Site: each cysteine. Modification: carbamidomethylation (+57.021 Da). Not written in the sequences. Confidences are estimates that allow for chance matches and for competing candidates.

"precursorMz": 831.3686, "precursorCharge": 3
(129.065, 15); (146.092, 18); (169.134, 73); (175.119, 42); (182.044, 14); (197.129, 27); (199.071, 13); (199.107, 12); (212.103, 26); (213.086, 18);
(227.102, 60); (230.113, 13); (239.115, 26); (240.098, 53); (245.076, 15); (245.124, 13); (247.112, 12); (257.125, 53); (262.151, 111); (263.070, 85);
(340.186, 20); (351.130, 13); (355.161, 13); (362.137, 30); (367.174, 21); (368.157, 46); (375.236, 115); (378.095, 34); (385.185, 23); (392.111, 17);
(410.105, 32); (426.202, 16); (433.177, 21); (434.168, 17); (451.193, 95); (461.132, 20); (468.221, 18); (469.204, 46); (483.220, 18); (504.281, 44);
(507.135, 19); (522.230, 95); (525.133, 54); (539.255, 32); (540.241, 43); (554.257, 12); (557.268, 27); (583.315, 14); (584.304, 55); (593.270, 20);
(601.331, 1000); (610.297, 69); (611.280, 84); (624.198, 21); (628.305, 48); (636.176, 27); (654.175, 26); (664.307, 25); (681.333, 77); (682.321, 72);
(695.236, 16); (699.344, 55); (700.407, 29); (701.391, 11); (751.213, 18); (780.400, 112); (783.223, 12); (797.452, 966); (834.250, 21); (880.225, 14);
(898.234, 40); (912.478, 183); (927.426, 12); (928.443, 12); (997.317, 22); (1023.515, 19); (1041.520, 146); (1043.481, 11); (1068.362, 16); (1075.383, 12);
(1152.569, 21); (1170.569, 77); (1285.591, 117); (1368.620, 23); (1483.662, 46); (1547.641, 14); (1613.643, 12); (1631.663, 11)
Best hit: QQQTAAAVM[Oxidation]DM[Oxidation]DEEDPVPEISR
Confidence: 99%
Not ruled out: none close
PTMs: oxidation on M9 and oxidation on M11 | Formula: C100H162N28O42S2 | Calculated monoisotopic mass: 2491.0843 Da | Precursor mass error: -0.1 ppm | Matched intensity: 85% | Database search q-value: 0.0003 | Residues whose order the peaks leave open: T4-A5, V8-M9, D10-M11, P16-V17
Assigned peaks:
y(1) 175.119
y(2) 262.151
y(3) 375.236
y(4) 504.281
y(5) 601.331
y(7) 797.452
y(8) 912.478
y(9) 1041.520
y(10) 1170.569
y(11) 1285.591
y(13) 1547.641
b(2) 257.125
b(3) 385.185
b(5) 557.268
b(6) 628.305
b(7) 699.344
y(2)-NH3 245.124
y(5)-H2O 583.315
y(5)-NH3 584.304
y(9)-H2O 1023.515
y(12)-CH4SO 1368.620
y(13)-CH4SO 1483.662
b(2)-H2O 239.115
b(2)-NH3 240.098
b(3)-H2O 367.174
b(3)-NH3 368.157
b(4)-H2O 468.221
b(4)-NH3 469.204
b(5)-H2O 539.255
b(5)-NH3 540.241
b(6)-H2O 610.297
b(6)-NH3 611.280
b(7)-H2O 681.333
b(7)-NH3 682.321
b(8)-H2O 780.400
internal PV-CO 169.134
internal PV 197.129
internal PE-CO 199.107
internal QT-H2O 212.103
internal DP 213.086
internal PE 227.102
internal QT 230.113
internal DE 245.076
internal VM[Oxidation] 247.112
internal M[Oxidation]D 263.070
internal PEI 340.186
internal VM[Oxidation]D 362.137
internal DM[Oxidation]D 378.095
internal M[Oxidation]DE 392.111
internal M[Oxidation]DM[Oxidation] 410.105
internal AVM[Oxidation]D 433.177
internal M[Oxidation]DM[Oxidation]D 525.133

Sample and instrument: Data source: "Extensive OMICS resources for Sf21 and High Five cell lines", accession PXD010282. The study covers Spodoptera frugiperda and Trichoplusia ni. The sample: strain: High Five; material: cells; extract: tryptic peptides, high pH reversed-phase prefractionated; method: MaxQuant Andromeda peak list, HCD FTMS. Proteins were subjected to digestion with trypsin. Processing: isotope clusters collapsed and converted to charge 1; other peaks left as measured.